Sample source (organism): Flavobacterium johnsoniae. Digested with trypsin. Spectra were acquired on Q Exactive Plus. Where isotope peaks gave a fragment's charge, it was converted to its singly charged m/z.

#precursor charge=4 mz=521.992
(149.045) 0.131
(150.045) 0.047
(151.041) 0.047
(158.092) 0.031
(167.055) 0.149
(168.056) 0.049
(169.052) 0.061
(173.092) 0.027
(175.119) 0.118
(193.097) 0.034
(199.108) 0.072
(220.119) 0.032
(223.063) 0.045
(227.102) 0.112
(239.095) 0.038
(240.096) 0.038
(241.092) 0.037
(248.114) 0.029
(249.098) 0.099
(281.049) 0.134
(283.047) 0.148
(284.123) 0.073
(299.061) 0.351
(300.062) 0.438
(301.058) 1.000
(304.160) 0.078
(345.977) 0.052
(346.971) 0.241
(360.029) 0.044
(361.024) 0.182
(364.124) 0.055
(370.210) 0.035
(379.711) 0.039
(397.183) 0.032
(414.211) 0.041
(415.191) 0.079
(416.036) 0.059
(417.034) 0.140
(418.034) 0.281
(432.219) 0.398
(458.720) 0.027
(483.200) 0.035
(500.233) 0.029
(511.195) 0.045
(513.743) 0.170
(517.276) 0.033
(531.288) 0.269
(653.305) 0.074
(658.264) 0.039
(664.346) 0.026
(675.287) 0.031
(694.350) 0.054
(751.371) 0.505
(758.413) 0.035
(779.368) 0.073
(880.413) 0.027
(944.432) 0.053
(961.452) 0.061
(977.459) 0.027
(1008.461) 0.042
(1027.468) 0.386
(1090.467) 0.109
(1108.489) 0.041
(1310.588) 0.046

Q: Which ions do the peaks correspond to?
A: y1-NH3 at 158.092, y1 at 175.119, b2-H2O at 248.114, b2-NH3 at 249.098, int. PEG at 284.123, y2 at 304.160, b3-NH3 at 364.124, y3-H2O at 414.211, y3-NH3 at 415.191, y3 at 432.219, b4-NH3 at 511.195, y4 at 531.288, b5-NH3 at 658.264, b5 at 675.287, y5 at 694.350, y6 at 751.371, y13²⁺ at 779.368, y7 at 880.413, b8-NH3 at 944.432, b8 at 961.452, y8 at 977.459, b9-H2O at 1090.467, b9 at 1108.489

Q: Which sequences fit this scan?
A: QHDFFKSAM(+15.99)PEGYVQER
Confidence: 0.99

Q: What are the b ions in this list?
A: b5, b8 and b9.

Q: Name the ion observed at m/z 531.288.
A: Peak at m/z 531.288, assigned y4: the last 4 residues (VQER), charge 1+.

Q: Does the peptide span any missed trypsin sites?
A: Cleavage was missed after K6, for a total of 1.

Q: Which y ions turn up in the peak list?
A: y1, y2, y3, y4, y5, y6, y7, y8 and y13.